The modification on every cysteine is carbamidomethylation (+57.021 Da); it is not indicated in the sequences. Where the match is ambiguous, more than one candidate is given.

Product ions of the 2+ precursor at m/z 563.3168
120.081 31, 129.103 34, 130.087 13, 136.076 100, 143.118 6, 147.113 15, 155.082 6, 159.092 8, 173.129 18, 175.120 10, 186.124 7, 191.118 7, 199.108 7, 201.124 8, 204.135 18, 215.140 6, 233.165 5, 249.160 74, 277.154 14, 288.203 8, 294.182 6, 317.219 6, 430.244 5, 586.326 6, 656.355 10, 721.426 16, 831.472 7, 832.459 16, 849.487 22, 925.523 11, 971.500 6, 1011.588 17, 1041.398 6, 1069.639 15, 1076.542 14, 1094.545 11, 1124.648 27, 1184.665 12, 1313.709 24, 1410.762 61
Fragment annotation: y1 147.11; y2 294.18; y6 721.43; y7 849.49; b2 277.15; b7 832.46; y1-H2O 129.10; y1-NH3 130.09; y7-H2O 831.47; a2 249.16; immonium F 120.08; immonium Y 136.08
Proposed peptide: YLQSVQLFK (98%)
Mass error: -3.5 ppm
Matched intensity: 50%
Bonds covered: 4 of 8
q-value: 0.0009
From protein: Carbamoyl phosphate synthase arginine-specific small chain (BJF96_g2508, A0A2J8E4B6)
Organism: Verticillium dahliae
Measured neutral mass: 1124.619 Da
Stretches of unproven order: Y1-L2, S4-L7

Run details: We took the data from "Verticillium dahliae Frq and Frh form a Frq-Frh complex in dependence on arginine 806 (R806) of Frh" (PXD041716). In terms of species, the sample is from Verticillium dahliae JR2. Recorded for this sample: strain: JR2; material: mycelium; medium: simulated xylem medium; time: 2 days; extract: GFP pull-down eluate. Protein cleavage by trypsin. Note that the instrument was Q Exactive HF. Where isotope peaks gave a fragment's charge, it was converted to its singly charged m/z.